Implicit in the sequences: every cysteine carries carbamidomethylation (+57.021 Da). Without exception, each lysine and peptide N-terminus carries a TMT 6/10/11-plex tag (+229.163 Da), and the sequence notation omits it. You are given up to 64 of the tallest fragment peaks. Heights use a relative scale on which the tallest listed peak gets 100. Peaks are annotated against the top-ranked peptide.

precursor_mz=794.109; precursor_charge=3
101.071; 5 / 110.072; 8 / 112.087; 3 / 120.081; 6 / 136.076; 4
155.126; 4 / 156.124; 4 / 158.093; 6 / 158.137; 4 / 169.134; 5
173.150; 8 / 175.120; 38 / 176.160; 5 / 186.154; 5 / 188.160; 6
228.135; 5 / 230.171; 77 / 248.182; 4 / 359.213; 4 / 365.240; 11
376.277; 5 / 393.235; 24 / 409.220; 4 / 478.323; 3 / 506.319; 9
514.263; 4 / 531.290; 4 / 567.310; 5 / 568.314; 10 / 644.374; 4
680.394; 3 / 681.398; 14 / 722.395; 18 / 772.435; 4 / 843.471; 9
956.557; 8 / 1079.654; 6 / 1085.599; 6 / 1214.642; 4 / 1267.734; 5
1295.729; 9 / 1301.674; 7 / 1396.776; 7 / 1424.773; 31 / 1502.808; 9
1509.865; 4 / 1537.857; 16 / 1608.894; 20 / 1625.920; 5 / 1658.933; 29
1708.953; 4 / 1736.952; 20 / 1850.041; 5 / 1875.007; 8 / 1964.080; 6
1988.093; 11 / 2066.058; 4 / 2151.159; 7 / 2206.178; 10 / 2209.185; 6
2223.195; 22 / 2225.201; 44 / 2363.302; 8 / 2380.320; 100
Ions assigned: 175.120 -> y1, 531.290 -> y4, 644.374 -> y5, 772.435 -> y6, 843.471 -> y7, 956.557 -> y8, 1085.599 -> y9, 1214.642 -> y10, 1301.674 -> y11, 1658.933 -> y12, 1875.007 -> y14, 1988.093 -> y15, 393.235 -> b1, 506.319 -> b2, 722.395 -> b4, 1079.654 -> b5, 1295.729 -> b7, 1424.773 -> b8, 1537.857 -> b9, 1608.894 -> b10, 1736.952 -> b11, 1850.041 -> b12, 1964.080 -> b13, 158.093 -> y1-NH3, 514.263 -> y4-NH3, 365.240 -> a1, 478.323 -> a2, 1267.734 -> a7, 1396.776 -> a8, 1509.865 -> a9, 1708.953 -> a11, 2380.320 -> precursor, 228.135 -> internal IN, 101.071 -> Q immonium, 112.087 -> R-NH3 immonium, 136.076 -> Y immonium, 230.171 -> whole tag
Best match: YITDKSEEIAQINLER - 99%
PTMs: only the fixed ones; Share of listed intensity explained: 71%; Bonds covered: 13 of 15; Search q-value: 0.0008

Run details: Organism(s): Homo sapiens. Conditions of this sample: strain: iPSC line with NKX2-1 GFP and SFTPC tdTomato reporters; material: iPSC-derived alveolar epithelial type 2 cells; genotype: doxycycline-inducible KRAS G12D in AAVS1; extract: whole proteome; tmt mix: doxycycline vs vehicle. The digest was prepared with trypsin. MS used: Q Exactive HF-X. The software merged each recognised isotope cluster into one peak at charge 1.